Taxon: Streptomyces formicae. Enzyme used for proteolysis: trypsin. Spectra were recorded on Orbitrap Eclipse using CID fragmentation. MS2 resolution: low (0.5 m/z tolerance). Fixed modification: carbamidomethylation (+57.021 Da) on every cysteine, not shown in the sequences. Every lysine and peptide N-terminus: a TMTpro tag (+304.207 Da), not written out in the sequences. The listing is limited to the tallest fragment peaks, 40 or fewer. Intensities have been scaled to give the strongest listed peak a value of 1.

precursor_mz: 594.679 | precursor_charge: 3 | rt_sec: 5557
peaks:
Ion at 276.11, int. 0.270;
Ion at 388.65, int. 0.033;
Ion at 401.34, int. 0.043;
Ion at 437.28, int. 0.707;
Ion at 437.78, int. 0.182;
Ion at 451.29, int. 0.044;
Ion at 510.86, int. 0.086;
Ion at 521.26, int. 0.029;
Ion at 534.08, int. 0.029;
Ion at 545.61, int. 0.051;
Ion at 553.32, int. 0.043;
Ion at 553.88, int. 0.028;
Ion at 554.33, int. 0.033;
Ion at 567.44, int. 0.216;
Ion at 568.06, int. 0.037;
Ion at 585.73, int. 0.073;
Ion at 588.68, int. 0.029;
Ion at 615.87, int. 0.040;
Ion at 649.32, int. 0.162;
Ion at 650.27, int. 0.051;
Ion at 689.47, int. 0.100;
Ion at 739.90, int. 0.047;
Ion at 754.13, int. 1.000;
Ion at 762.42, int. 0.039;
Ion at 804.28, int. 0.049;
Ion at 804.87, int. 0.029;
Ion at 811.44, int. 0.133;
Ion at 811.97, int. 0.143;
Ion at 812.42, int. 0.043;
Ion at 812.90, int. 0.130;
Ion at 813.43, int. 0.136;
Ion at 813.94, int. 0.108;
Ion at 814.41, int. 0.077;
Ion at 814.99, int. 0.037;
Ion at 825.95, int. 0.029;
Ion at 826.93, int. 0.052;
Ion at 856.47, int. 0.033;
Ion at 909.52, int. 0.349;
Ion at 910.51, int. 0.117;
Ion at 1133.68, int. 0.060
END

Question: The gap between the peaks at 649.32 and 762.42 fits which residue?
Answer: Peak-to-peak difference 113.10; matches leucine or isoleucine (L/I), residue mass 113.08.

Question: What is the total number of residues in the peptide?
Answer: Residue count: 12.

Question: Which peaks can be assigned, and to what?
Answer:
276.11 y2 +TR
649.32 y5 +PFE
762.42 y6 +L
909.52 y7 +F
437.28 b5++
510.86 b6++ +F
1133.68 b7 +L
567.44 b7++
615.87 b8++ +P
689.47 b9++ +F
754.13 b10++ +E
856.47 b5-NH3
650.27 y5 isotope
910.51 y7 isotope

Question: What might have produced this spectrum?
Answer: RLALDFLPFETR
ID confidence: 99%
Also possible: -

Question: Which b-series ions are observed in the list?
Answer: b5, b6, b7, b8, b9 and b10.